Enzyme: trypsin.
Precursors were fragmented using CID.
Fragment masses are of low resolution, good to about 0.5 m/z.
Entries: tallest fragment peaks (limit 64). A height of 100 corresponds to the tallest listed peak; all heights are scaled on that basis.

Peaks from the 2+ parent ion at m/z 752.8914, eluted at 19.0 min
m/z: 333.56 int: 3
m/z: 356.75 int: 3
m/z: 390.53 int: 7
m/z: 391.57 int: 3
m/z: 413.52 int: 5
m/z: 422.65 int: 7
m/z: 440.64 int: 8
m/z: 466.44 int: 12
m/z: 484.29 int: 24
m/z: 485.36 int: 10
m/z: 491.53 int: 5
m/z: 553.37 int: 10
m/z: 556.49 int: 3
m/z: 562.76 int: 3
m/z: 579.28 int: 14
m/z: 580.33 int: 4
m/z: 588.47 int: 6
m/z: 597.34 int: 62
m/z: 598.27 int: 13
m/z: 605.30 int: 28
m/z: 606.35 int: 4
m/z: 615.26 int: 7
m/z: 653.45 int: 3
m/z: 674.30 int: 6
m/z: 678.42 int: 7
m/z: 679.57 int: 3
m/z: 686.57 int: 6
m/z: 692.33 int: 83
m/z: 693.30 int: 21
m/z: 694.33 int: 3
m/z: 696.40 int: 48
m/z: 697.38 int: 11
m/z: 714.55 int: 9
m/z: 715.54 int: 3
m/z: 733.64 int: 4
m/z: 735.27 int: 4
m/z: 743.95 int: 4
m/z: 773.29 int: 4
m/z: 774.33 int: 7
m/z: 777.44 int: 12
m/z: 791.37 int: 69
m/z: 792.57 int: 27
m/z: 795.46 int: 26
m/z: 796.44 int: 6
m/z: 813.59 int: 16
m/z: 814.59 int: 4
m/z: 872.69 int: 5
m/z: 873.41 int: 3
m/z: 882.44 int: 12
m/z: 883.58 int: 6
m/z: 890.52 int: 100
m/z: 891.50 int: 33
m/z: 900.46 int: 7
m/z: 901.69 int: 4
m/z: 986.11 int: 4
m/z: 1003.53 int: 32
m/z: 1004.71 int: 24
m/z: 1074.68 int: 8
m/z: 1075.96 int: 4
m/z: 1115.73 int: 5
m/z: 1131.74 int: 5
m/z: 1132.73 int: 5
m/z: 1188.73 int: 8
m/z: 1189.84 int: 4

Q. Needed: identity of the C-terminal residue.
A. R, that is, arginine.

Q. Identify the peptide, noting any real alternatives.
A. GTGTGGAIVVSNTGTGR (almost certain)

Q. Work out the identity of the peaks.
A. 605.30 [y6], 692.33 [y7], 791.37 [y8], 890.52 [y9], 1003.53 [y10], 1074.68 [y11], 1131.74 [y12], 1188.73 [y13], 615.26 [b8], 714.55 [b9], 813.59 [b10], 900.46 [b11], 1115.73 [b13], 774.33 [y8-NH3], 873.41 [y9-NH3], 484.29 [b7-H2O], 597.34 [b8-H2O], 696.40 [b9-H2O], 795.46 [b10-H2O], 882.44 [b11-H2O], 743.95 [precursor-H2O++], 485.36 [b7-H2O iso1], 598.27 [b8-H2O iso1], 606.35 [y6 iso1], 693.30 [y7 iso1], 697.38 [b9-H2O iso1], 715.54 [b9 iso1], 796.44 [b10-H2O iso1], 814.59 [b10 iso1], 883.58 [b11-H2O iso1], 891.50 [y9 iso1], 1004.71 [y10 iso1], 1132.73 [y12 iso1], 1189.84 [y13 iso1]